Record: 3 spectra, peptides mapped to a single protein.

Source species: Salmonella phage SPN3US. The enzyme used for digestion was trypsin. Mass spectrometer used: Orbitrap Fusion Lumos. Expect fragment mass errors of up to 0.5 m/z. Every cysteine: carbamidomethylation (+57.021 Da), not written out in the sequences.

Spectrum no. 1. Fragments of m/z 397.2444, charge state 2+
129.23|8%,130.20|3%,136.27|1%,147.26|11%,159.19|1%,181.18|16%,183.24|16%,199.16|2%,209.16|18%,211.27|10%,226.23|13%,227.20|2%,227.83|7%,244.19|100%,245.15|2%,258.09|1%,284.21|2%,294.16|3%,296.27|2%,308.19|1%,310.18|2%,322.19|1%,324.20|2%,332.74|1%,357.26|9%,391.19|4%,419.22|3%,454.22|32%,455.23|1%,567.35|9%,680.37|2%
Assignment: EPLPLPK
Confidence: very strong, 99%
Peak assignments: 129.23 [y1-H2O], 147.26 [y1], 209.16 [b2-H2O], 226.23 [y2-H2O], 227.83 [y4++], 244.19 [y2], 357.26 [y3], 419.22 [b4-H2O], 454.22 [y4], 455.23 [y4 13C], 567.35 [y5]

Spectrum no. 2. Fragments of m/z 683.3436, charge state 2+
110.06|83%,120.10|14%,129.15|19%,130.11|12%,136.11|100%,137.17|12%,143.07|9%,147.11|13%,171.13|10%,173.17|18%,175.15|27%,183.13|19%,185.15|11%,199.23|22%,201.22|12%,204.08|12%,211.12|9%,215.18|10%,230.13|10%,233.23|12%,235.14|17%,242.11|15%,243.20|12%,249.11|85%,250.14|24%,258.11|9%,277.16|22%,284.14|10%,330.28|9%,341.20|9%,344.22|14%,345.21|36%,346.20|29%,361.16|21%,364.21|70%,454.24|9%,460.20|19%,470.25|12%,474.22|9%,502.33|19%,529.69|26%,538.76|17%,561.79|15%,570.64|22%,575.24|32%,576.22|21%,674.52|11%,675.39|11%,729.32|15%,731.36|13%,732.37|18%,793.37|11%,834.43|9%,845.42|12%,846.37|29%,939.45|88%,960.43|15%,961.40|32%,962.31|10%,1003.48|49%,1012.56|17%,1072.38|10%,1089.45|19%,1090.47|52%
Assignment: YLEDNGVTIWR
Confidence: very strong, 99%
Peak assignments: 175.15 [y1], 249.11 [a2], 277.16 [b2], 361.16 [y2], 474.22 [y3], 575.24 [y4], 674.52 [precursor-H2O++], 731.36 [y6], 845.42 [y7], 960.43 [y8], 1089.45 [y9]

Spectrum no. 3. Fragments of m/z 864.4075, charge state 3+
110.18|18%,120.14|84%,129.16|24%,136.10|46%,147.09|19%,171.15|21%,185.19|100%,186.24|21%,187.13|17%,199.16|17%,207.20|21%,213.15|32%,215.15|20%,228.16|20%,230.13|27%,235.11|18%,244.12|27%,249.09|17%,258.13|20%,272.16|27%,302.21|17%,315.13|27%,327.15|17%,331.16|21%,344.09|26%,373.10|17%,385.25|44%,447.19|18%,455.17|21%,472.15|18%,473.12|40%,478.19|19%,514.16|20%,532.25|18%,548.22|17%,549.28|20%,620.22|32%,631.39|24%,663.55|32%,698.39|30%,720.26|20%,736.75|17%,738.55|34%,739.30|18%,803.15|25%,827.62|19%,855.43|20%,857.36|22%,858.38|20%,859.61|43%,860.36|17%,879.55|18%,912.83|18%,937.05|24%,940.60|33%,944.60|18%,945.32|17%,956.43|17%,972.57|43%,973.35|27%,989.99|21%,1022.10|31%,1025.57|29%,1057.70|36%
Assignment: FSNEAVADDAVFHVEM[Oxidation]DALEIPR
Confidence: very strong, 99%
Peak assignments: 110.18 [immonium H], 120.14 [immonium F], 207.20 [a2], 235.11 [b2], 272.16 [y2], 331.16 [b3-H2O], 385.25 [y3], 478.19 [b4], 514.16 [y4], 532.25 [b5-NH3], 549.28 [b5], 663.55 [y11++], 698.39 [y6], 736.75 [y12++], 879.55 [y15++], 937.05 [y16++], 972.57 [y17++], 1022.10 [y18++], 1057.70 [y19++]

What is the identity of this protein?
thymidylate synthase (SPN3US_0229, G5DEX2).

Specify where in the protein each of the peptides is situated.
YLEDNGVTIWR (64-74), FSNEAVADDAVFHVEMDALEIPR (208-230), EPLPLPK (297-303).

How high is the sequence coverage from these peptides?
41 of 338 residues, which is 12%.